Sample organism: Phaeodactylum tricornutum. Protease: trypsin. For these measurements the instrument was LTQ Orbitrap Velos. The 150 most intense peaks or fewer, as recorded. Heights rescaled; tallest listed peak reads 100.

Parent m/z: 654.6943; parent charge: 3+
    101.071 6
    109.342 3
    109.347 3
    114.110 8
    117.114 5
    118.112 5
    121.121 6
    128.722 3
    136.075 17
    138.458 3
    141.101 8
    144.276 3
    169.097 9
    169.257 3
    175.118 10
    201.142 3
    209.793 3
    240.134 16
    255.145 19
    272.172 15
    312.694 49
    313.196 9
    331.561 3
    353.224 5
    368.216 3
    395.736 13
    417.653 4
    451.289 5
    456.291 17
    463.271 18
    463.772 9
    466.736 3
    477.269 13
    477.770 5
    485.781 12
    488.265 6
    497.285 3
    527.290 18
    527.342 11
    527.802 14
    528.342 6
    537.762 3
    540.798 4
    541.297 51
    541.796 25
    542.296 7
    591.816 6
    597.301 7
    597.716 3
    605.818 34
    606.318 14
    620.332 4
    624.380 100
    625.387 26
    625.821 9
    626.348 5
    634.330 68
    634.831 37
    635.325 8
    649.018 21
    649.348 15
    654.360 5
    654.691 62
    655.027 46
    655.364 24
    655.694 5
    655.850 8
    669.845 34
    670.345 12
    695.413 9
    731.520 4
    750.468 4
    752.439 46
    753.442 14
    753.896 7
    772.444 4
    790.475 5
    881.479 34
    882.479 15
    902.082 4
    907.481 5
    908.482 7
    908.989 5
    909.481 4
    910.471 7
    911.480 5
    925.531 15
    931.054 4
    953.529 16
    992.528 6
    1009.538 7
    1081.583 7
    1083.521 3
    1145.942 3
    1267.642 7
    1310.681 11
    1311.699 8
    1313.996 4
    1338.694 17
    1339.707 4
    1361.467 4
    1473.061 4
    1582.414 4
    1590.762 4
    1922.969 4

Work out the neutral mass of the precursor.
First m/z − 1.00728, then × 3: 1961.061 Da.

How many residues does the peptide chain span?
The peptide has 15 residues.

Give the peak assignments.
y1 (175.118), y2 (272.172), y4 (456.291), y6 (624.380), y6^2+ (312.694), y7 (695.413), y8 (752.439), y9 (881.479), y10 (1009.538), b4 (790.475), b4^2+ (395.736), b5 (953.529), b5^2+ (477.269), b6 (1081.583), b6^2+ (541.297), b7^2+ (605.818), b8 (1267.642), b8^2+ (634.330), b9 (1338.694), b9^2+ (669.845), b11^2+ (753.896), y2-NH3 (255.145), b7-NH3^2+ (597.301), b8-NH3^2+ (625.821), a5 (925.531), p-NH3^3+ (649.018), p^3+ (654.691), internal-AP-CO (141.101), internal-AP (169.097), internal-APA (240.134), Imm-Q (101.071), Imm-Y (136.075), reporter (114.110), reporter (117.114), reporter (118.112), reporter (121.121), y6^2+ 13C (313.196), b5^2+ 13C (477.770), b6^2+ 13C (541.796), b6^2+ 13C2 (542.296), b7^2+ 13C (606.318), y6 13C (625.387), b8^2+ 13C (634.831), p-NH3^3+ 13C (649.348), p^3+ 13C (655.027), p^3+ 13C2 (655.364), p^3+ 13C3 (655.694), b9^2+ 13C (670.345), y8 13C (753.442), y9 13C (882.479), b9 13C (1339.707)

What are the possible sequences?
* (itraq8)-RIESYQEGAPAAIPR (confident)

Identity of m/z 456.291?
The peak at m/z 456.291 belongs to y4, i.e. the last 4 residues (AIPR), charge 1+.

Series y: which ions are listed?
y1, y2, y4, y6, y7, y8, y9 and y10.

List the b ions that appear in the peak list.
b4, b5, b6, b7, b8, b9 and b11.

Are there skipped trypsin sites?
1, on the C-terminal side of R1.